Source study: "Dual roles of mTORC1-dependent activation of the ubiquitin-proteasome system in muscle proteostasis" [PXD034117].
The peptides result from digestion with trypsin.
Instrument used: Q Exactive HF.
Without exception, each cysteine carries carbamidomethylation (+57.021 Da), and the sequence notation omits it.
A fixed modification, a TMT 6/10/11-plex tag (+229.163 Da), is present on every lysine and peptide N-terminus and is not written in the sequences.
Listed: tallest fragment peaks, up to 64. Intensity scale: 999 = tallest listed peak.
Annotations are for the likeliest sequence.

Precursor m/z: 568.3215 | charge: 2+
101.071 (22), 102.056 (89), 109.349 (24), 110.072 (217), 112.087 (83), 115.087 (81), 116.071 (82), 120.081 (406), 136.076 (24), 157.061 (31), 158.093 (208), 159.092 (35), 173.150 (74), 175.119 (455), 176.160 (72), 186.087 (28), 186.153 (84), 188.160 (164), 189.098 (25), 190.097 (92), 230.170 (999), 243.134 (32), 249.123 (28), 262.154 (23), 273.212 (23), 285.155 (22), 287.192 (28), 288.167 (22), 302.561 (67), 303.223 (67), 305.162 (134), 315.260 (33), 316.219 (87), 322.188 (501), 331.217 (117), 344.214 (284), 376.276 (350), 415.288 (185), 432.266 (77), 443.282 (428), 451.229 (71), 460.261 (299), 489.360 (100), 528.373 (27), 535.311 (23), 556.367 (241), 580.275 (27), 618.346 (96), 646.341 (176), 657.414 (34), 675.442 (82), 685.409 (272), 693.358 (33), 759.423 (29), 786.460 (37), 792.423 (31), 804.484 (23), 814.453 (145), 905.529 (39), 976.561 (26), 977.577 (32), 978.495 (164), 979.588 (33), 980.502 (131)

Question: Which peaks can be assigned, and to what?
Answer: 102.056 imm E, 112.087 imm R-17, 120.081 imm F, 158.093 y1-17, 175.119 y1, 230.170 cleaved tag, 243.134 IE internal, 305.162 y2-17, 316.219 a1, 322.188 y2, 344.214 b1, 415.288 a2, 443.282 b2, 451.229 y3, 528.373 a3, 556.367 b3, 580.275 y4, 657.414 a4, 685.409 b4, 693.358 y5, 786.460 a5, 792.423 y6, 814.453 b5

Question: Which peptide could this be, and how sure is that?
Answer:
1) NVIEEFR, high